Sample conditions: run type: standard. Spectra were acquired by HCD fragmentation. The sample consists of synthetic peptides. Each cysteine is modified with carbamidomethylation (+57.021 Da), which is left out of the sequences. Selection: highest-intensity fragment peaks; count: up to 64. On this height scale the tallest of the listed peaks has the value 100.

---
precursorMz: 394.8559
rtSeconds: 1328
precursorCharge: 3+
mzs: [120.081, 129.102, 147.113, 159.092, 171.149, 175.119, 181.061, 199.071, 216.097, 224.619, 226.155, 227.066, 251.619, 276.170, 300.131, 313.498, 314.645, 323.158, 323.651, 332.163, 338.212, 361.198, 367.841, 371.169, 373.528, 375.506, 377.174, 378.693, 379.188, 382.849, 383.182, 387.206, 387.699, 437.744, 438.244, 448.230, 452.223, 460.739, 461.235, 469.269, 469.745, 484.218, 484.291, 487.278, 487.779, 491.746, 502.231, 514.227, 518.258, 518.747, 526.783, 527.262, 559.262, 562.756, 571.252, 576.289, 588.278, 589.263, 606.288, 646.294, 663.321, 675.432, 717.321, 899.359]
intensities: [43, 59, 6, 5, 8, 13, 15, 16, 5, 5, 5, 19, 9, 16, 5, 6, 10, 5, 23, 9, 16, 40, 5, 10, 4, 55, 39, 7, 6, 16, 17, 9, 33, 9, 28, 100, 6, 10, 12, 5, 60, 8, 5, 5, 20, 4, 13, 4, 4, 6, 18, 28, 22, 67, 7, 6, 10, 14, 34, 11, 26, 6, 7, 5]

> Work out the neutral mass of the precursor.
That works out to 1181.546 Da: (m/z − 1.00728) × 3.

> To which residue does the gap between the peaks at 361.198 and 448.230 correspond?
A difference of 87.032 is observed; it matches serine (S), residue mass 87.032.

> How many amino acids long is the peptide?
Its length is 9 residues.

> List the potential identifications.
1) EDFKSQSWR (confidence 0.99)

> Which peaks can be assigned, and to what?
120.081 [imm. F], 159.092 [imm. W], 175.119 [y1], 216.097 [internal-SQ], 224.619 [y3++], 227.066 [b2-H2O], 251.619 [b4-H2O++], 276.170 [internal-FK], 313.498 [y7+++], 323.158 [y5-H2O++], 323.651 [y5-NH3++], 332.163 [y5++], 361.198 [y2], 387.206 [y6-H2O++], 387.699 [y6-NH3++], 448.230 [y3], 460.739 [y7-H2O++], 461.235 [y7-NH3++], 469.745 [y7++], 502.231 [b4-H2O], 518.258 [y8-H2O++], 518.747 [y8-NH3++], 527.262 [y8++], 559.262 [y4-NH3], 576.289 [y4], 589.263 [b5-H2O], 646.294 [y5-NH3], 663.321 [y5], 717.321 [b6-H2O]